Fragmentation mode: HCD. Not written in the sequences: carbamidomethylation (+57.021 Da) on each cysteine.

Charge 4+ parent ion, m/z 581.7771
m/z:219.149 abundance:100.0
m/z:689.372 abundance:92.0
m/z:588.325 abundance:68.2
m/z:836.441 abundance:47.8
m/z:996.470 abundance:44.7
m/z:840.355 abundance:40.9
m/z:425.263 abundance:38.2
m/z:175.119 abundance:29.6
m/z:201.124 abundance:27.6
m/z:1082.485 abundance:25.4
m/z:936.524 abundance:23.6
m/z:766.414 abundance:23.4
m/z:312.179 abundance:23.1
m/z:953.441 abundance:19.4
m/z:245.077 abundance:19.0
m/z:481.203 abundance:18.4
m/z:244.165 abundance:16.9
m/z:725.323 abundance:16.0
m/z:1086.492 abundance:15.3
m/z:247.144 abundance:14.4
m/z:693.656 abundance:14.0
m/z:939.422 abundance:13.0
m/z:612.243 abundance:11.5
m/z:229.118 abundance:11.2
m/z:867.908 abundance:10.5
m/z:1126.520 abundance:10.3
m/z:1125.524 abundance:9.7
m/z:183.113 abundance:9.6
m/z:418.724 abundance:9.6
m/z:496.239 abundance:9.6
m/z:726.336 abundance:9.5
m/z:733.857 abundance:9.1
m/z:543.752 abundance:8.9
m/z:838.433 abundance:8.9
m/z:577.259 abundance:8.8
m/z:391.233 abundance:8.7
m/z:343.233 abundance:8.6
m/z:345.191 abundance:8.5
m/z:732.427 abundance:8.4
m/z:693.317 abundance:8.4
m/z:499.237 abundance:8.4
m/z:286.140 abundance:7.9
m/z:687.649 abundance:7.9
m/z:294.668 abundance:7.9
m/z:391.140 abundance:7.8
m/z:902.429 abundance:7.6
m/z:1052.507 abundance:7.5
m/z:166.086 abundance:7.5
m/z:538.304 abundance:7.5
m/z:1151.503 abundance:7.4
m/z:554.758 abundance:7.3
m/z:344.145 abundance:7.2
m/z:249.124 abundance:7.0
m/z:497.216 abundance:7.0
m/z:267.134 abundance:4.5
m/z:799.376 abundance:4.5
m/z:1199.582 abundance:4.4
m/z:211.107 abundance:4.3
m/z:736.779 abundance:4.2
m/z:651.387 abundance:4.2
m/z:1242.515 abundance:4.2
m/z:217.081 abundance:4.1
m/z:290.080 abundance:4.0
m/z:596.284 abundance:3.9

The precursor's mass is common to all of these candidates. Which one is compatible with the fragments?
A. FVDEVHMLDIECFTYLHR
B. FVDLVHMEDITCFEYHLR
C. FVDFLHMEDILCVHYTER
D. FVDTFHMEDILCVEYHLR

Final answer: A, FVDEVHMLDIECFTYLHR.

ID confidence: 0.99
Annotated peaks:
- 219.149: a2+
- 689.372: y5+
- 588.325: y4+
- 836.441: y6+
- 996.470: y7+
- 425.263: y3+
- 175.119: y1+
- 201.124: internal EV-CO
- 312.179: y2+
- 245.077: internal DE
- 481.203: internal DEVH
- 1086.492: b9+
- 247.144: b2+
- 693.656: y16+++ isotope
- 229.118: internal EV
- 867.908: y13++
- 1126.520: y8+ isotope
- 1125.524: y8+
- 418.724: y6++
- 726.336: y17+++
- 733.857: y11++
- 543.752: b9++
- 345.191: y5++
- 693.317: y16+++
- 294.668: y4++
- 344.145: internal VDE
- 249.124: internal FT
- 497.216: internal EVHM
- 799.376: y12++
- 1199.582: b10+
- 211.107: internal EV-H2O
- 217.081: internal DE-CO
- 290.080: internal EC